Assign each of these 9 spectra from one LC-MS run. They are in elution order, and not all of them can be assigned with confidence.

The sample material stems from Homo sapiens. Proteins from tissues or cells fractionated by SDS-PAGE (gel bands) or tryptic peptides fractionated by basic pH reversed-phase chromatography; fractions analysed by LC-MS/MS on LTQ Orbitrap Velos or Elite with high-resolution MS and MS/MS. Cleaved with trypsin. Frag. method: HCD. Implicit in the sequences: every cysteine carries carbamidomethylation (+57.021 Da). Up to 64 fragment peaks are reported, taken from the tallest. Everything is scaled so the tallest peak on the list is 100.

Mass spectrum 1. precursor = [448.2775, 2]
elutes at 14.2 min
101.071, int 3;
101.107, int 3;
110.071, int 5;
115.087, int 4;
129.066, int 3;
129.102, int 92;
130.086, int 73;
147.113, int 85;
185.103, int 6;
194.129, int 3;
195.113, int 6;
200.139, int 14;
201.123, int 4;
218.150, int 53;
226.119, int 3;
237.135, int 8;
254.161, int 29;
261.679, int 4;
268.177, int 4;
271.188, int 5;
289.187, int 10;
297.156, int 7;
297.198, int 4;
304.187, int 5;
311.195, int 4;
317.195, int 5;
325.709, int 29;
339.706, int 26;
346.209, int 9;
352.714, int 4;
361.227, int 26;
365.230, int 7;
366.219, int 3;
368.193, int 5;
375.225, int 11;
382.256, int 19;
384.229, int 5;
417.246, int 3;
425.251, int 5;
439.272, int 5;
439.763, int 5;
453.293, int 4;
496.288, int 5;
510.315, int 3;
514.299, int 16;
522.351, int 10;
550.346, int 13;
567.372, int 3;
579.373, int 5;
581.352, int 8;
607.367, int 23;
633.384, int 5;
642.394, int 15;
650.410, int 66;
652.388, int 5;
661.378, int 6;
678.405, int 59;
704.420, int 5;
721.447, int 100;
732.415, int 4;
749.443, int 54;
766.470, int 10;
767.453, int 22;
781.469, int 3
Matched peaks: 147.113 is y1 +K, 218.150 is y2 +A, 289.187 is y3 +A, 346.209 is y4 +G, 417.246 is y5 +A, 514.299 is y6 +P, 642.394 is y7 +K, 254.161 is b2 +PR, 382.256 is b3 +K, 550.346 is b5 +PA, 607.367 is b6 +G, 304.187 is b6(2+), 678.405 is b7 +A, 339.706 is b7(2+), 749.443 is b8 +A, 375.225 is b8(2+), 129.102 is y1-H2O, 130.086 is y1-NH3, 200.139 is y2-H2O, 201.123 is y2-NH3, 781.469 is y8-NH3, 237.135 is b2-NH3, 365.230 is b3-NH3, 661.378 is b7-NH3, 732.415 is b8-NH3, 366.219 is b8-H2O(2+), 522.351 is a5, 579.373 is a6, 650.410 is a7, 721.447 is a8, 439.272 is precursor-H2O(2+), 439.763 is precursor-NH3(2+), 101.071 is AG-CO internal, 129.066 is AG internal, 226.119 is PAG internal, 297.156 is PAGA internal, 368.193 is PAGAA internal, 453.293 is RKPA internal, 101.107 is imm(K)
Candidate peptides:
1. PRKPAGAAK: 0.99
Measured neutral mass: 894.540 Da
Order not fixed by the main ion series: P1-R2

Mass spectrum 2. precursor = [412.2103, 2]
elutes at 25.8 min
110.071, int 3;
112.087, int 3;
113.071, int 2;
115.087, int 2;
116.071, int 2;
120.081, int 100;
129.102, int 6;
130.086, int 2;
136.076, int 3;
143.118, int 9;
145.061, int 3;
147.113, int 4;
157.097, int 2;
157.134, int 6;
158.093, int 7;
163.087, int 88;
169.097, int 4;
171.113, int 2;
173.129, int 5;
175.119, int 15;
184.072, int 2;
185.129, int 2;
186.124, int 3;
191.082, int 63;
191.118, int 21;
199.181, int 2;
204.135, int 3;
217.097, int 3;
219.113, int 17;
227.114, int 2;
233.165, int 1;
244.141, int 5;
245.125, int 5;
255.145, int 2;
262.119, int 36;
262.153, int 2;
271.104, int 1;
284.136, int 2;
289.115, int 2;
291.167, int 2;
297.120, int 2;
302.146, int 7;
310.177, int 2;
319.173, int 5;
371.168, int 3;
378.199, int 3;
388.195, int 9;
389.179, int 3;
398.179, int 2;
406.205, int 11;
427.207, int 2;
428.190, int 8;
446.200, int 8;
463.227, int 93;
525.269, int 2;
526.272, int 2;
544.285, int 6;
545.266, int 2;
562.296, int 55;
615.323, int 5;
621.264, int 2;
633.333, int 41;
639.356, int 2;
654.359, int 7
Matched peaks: 175.119 is y1 +R, 262.153 is y2 +S, 319.173 is y3 +G, 406.205 is y4 +S, 463.227 is y5 +G, 562.296 is y6 +V, 633.333 is y7 +A, 191.082 is b1 +(+43.01)-F, 262.119 is b2 +A, 158.093 is y1-NH3, 244.141 is y2-H2O, 245.125 is y2-NH3, 302.146 is y3-NH3, 388.195 is y4-H2O, 389.179 is y4-NH3, 446.200 is y5-NH3, 544.285 is y6-H2O, 545.266 is y6-NH3, 615.323 is y7-H2O, 163.087 is a1, 129.102 is VG-CO internal, 143.118 is AV-CO internal, 145.061 is GS internal, 157.097 is VG internal, 171.113 is AV internal, 289.115 is GSGS internal, 112.087 is imm(R-NH3), 120.081 is imm(F)
Candidate peptides:
1. (+43.01)-FAVGSGSR: 0.99
Measured neutral mass: 822.406 Da
Order not fixed by the main ion series: none

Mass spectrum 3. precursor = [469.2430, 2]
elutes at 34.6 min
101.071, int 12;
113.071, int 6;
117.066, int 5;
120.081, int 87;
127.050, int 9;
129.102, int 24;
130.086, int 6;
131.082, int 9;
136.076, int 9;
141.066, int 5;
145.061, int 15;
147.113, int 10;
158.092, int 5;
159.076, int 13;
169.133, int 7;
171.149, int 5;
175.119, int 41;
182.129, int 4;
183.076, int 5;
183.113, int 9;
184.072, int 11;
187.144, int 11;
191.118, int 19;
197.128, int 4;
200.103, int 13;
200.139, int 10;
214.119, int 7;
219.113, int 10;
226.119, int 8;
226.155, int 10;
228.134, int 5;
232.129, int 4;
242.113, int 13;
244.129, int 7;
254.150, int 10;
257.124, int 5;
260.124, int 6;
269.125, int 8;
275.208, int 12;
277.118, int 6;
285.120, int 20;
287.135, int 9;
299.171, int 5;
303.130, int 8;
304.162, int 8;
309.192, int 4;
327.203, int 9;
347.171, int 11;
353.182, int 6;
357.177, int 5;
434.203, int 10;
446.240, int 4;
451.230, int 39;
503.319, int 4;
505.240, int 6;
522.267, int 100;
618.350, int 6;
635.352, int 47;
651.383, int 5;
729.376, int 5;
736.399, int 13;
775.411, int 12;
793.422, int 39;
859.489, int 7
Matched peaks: 175.119 is y1 +R, 304.162 is y2 +E, 451.230 is y3 +F, 522.267 is y4 +A, 635.352 is y5 +L, 736.399 is y6 +T, 793.422 is y7 +G, 145.061 is b1 +(+43.01)-T, 303.130 is b3 +GT, 158.092 is y1-NH3, 287.135 is y2-NH3, 434.203 is y3-NH3, 505.240 is y4-NH3, 775.411 is y7-H2O, 184.072 is b2-H2O, 285.120 is b3-H2O, 117.066 is a1, 131.082 is GT-CO internal, 141.066 is GT-H2O internal, 159.076 is GT internal, 191.118 is AF-CO internal, 219.113 is AF internal, 277.118 is FE internal, 120.081 is imm(F)
Candidate peptides:
1. (+43.01)-TGTLAFER: 0.99
Measured neutral mass: 936.471 Da
Order not fixed by the main ion series: none

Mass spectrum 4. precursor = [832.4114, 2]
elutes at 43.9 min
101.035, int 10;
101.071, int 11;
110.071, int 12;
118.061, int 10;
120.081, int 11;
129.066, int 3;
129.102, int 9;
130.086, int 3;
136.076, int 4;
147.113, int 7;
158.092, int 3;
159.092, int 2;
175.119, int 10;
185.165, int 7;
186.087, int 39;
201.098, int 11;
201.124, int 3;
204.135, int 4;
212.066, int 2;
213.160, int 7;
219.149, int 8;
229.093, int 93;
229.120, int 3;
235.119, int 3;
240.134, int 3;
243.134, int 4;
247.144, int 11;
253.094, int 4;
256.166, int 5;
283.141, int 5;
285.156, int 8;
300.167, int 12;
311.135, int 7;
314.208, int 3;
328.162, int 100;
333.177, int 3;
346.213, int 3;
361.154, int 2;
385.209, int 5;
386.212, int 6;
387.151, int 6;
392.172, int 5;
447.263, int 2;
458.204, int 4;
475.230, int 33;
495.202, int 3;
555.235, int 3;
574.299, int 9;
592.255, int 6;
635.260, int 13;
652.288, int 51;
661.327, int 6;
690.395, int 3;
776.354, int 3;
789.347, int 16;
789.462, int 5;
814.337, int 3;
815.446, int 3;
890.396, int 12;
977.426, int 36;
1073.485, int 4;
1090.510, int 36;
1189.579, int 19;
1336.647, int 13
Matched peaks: 175.119 is y1 +R, 392.172 is y3 +GC, 555.235 is y4 +Y, 652.288 is y5 +P, 789.347 is y6 +H, 890.396 is y7 +T, 977.426 is y8 +S, 1090.510 is y9 +L, 1189.579 is y10 +V, 1336.647 is y11 +F, 101.035 is b1 +(+43.01)-G, 229.093 is b2 +Q, 328.162 is b3 +V, 475.230 is b4 +F, 574.299 is b5 +V, 158.092 is y1-NH3, 635.260 is y5-NH3, 1073.485 is y9-NH3, 212.066 is b2-NH3, 311.135 is b3-NH3, 458.204 is b4-NH3, 201.098 is a2, 300.167 is a3, 185.165 is VL-CO internal, 201.124 is LS internal, 213.160 is VL internal, 219.149 is VF-CO internal, 235.119 is HP internal, 247.144 is VF internal, 346.213 is VFV internal, 447.263 is FVLS internal, 101.071 is imm(Q), 110.071 is imm(H), 120.081 is imm(F), 136.076 is imm(Y)
Candidate peptides:
1. (+43.01)-GQVFVLSTHPYGCR: 0.99
Measured neutral mass: 1662.808 Da
Order not fixed by the main ion series: G12-C13

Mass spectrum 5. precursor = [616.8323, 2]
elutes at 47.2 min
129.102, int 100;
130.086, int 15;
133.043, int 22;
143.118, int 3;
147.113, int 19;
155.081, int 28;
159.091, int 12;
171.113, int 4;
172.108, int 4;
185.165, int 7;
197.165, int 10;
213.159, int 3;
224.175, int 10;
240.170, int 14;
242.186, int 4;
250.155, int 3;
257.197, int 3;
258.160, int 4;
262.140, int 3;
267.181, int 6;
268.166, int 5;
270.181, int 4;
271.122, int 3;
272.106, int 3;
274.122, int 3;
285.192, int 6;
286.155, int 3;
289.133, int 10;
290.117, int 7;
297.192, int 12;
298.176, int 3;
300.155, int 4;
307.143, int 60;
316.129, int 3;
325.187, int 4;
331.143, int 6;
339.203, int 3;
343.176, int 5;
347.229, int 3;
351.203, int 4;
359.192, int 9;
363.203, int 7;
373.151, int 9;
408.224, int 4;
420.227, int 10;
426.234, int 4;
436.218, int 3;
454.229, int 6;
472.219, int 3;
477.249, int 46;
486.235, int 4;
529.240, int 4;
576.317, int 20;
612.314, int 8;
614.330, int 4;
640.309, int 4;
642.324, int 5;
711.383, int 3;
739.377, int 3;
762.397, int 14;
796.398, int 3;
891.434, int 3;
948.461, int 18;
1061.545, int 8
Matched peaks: 147.113 is y1 +K, 307.143 is y2 +C, 420.227 is y3 +L, 477.249 is y4 +G, 576.317 is y5 +V, 762.397 is y6 +W, 891.434 is y7 +E, 948.461 is y8 +G, 1061.545 is y9 +L, 172.108 is b1 +(+43.01)-K, 285.192 is b2 +L, 129.102 is y1-H2O, 130.086 is y1-NH3, 289.133 is y2-H2O, 290.117 is y2-NH3, 267.181 is b2-H2O, 268.166 is b2-NH3, 325.187 is b3-NH3, 454.229 is b4-NH3, 640.309 is b5-NH3, 739.377 is b6-NH3, 796.398 is b7-NH3, 257.197 is a2, 143.118 is LG-CO internal, 171.113 is LG internal, 258.160 is WV-CO internal, 270.181 is VGL internal, 274.122 is LC internal, 286.155 is WV internal, 300.155 is LGE internal, 316.129 is EW internal, 331.143 is GLC internal, 343.176 is WVG internal, 373.151 is GEW internal, 472.219 is GEWV internal, 486.235 is LGEW internal, 133.043 is imm(C(cam)), 159.091 is imm(W)
Candidate peptides:
1. (+43.01)-KLGEWVGLCK: 0.99
Measured neutral mass: 1231.650 Da
Order not fixed by the main ion series: none

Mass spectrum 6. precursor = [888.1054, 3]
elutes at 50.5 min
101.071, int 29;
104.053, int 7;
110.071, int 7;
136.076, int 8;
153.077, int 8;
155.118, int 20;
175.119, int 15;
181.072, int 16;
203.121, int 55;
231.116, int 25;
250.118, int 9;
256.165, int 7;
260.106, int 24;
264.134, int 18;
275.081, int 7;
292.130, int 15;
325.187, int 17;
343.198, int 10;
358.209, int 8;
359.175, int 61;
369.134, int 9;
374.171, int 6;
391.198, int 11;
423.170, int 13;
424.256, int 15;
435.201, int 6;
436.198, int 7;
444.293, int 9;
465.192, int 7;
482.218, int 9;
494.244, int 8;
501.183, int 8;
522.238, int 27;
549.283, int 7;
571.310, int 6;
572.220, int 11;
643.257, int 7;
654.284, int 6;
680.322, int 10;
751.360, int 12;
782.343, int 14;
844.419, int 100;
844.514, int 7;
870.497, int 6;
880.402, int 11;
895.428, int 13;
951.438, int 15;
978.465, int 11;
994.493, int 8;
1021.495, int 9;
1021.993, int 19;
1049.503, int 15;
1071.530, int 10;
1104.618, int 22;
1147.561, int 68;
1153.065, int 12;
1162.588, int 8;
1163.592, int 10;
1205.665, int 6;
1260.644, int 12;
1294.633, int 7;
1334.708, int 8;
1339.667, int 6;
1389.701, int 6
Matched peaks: 175.119 is y1 +R, 436.198 is y3 +TC, 549.283 is y4 +L, 680.322 is y5 +M, 751.360 is y6 +A, 880.402 is y7 +E, 951.438 is y8 +A, 1147.561 is y10 +PV, 1260.644 is y11 +L, 1021.495 is y19(2+), 231.116 is b2 +VM, 359.175 is b3 +Q, 522.238 is b4 +Y, 203.121 is a2, 494.244 is a4, 391.198 is QYV internal, 423.170 is MQY internal, 101.071 is imm(Q), 104.053 is imm(M), 110.071 is imm(H), 136.076 is imm(Y), 1021.993 is y19(2+) 13C
Candidate peptides:
1. VMQYVN(+0.98)GAATTHQLPVAEAMLTCR: 0.60
2. VMQYVNGAATTHQ(+0.98)LPVAEAMLTCR: 0.35
Positional isomers that this scan does not fully resolve.
Measured neutral mass: 2661.294 Da

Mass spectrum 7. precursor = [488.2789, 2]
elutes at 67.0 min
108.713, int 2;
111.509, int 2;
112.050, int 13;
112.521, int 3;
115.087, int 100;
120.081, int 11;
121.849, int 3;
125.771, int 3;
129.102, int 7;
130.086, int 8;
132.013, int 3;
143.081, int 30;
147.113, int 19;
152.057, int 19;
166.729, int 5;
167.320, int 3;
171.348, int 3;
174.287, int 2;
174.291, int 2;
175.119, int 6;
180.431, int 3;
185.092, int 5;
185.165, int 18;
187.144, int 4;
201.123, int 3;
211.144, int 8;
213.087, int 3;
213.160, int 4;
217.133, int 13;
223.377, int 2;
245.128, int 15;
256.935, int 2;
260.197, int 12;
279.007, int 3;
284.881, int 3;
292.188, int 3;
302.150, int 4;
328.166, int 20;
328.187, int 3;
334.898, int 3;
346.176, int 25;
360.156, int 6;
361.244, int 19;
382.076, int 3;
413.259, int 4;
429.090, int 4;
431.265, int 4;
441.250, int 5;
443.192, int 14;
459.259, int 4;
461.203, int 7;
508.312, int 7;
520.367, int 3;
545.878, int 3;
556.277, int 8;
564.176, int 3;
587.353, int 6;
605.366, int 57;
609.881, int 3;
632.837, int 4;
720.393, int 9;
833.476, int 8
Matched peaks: 147.113 is y1 +K, 260.197 is y2 +I, 361.244 is y3 +T, 508.312 is y4 +F, 605.366 is y5 +P, 720.393 is y6 +D, 833.476 is y7 +L, 143.081 is b1 +(+43.01)-V, 129.102 is y1-H2O, 130.086 is y1-NH3, 587.353 is y5-H2O, 115.087 is a1, 185.092 is DP-CO internal, 213.087 is DP internal, 217.133 is PF-CO internal, 245.128 is PF internal, 328.166 is PFT-H2O internal, 346.176 is PFT internal, 360.156 is DPF internal, 459.259 is PFTI internal, 461.203 is DPFT internal, 120.081 is imm(F)
Candidate peptides:
1. (+43.01)-VLDPFTIK: 0.50
2. (+43.01)-VIDPFTIK: 0.50
These differ only by I and L, which have the same mass.
Measured neutral mass: 974.543 Da

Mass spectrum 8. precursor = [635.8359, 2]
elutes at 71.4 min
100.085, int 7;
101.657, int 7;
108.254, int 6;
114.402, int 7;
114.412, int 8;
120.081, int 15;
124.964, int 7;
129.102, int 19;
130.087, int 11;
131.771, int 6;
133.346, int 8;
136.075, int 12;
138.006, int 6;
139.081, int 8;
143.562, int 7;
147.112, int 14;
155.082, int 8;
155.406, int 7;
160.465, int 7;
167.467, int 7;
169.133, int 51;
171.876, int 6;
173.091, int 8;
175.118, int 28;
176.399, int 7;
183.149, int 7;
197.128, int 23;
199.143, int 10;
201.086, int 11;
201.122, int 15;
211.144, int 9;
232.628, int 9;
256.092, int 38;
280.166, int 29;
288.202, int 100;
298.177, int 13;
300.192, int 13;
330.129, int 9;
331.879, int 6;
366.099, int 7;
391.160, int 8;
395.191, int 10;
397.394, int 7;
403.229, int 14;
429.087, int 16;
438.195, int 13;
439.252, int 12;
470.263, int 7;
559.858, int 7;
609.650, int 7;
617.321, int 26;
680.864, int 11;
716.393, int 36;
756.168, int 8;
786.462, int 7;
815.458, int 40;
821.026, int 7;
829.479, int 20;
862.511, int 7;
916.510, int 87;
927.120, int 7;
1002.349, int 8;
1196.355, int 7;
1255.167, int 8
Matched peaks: 175.118 is y1 +R, 288.202 is y2 +L, 403.229 is y3 +D, 617.321 is y5 +VD, 716.393 is y6 +V, 815.458 is y7 +V, 916.510 is y8 +T, 256.092 is b2 +(+43.01)-DP, 438.195 is b4-H2O, 169.133 is PV-CO internal, 197.128 is PV internal, 199.143 is VV internal, 201.122 is VT internal, 280.166 is PVT-H2O internal, 298.177 is PVT internal, 300.192 is VTV internal, 330.129 is VDD internal
Candidate peptides:
1. (+43.01)-DPVTVVVDDLR: 0.99
Measured neutral mass: 1269.657 Da
Order not fixed by the main ion series: D1-P2, V7-D8

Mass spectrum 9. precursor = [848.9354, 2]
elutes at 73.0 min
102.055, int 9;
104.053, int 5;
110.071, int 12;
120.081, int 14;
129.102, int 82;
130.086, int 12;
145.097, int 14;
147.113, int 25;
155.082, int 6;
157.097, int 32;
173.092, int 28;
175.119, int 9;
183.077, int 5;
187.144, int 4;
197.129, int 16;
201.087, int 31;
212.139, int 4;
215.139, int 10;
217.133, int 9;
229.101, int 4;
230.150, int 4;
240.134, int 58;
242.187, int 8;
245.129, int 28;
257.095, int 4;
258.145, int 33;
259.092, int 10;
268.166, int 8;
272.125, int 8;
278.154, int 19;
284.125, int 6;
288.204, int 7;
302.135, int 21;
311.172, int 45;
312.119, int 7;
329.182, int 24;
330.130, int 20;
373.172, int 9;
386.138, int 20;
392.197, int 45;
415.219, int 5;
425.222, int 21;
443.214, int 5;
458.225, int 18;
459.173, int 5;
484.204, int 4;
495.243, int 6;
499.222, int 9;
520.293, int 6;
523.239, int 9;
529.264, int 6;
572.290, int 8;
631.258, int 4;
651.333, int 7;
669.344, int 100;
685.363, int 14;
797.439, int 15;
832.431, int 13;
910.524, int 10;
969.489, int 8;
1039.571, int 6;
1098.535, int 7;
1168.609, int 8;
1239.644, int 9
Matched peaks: 147.113 is y1 +K, 278.154 is y2 +M, 425.222 is y3 +F, 572.290 is y4 +F, 669.344 is y5 +P, 797.439 is y6 +K, 910.524 is y7 +L, 1039.571 is y8 +E, 1168.609 is y9 +E, 1239.644 is y10 +A, 157.097 is b1 +(+43.01)-L, 258.145 is b2 +T, 329.182 is b3 +A, 458.225 is b4 +E, 529.264 is b5 +A, 130.086 is y1-NH3, 240.134 is b2-H2O, 311.172 is b3-H2O, 129.102 is a1, 230.150 is a2, 145.097 is TA-CO internal, 155.082 is TA-H2O internal, 173.092 is TA internal, 183.077 is AE-H2O internal, 201.087 is AE internal, 217.133 is PF-CO internal, 242.187 is LK internal, 245.129 is PF internal, 259.092 is EE internal, 272.125 is AEA internal, 284.125 is TAE-H2O internal, 302.135 is TAE internal, 312.119 is EAE-H2O internal, 330.130 is EAE internal, 373.172 is TAEA internal, 392.197 is PFF internal, 443.214 is AEEL internal, 459.173 is EAEE internal, 520.293 is KPFF internal, 523.239 is PFFM internal, 102.055 is imm(E), 104.053 is imm(M), 120.081 is imm(F)
Candidate peptides:
1. (+43.01)-LTAEAEELKPFFMK: 0.99
Measured neutral mass: 1695.856 Da
Order not fixed by the main ion series: none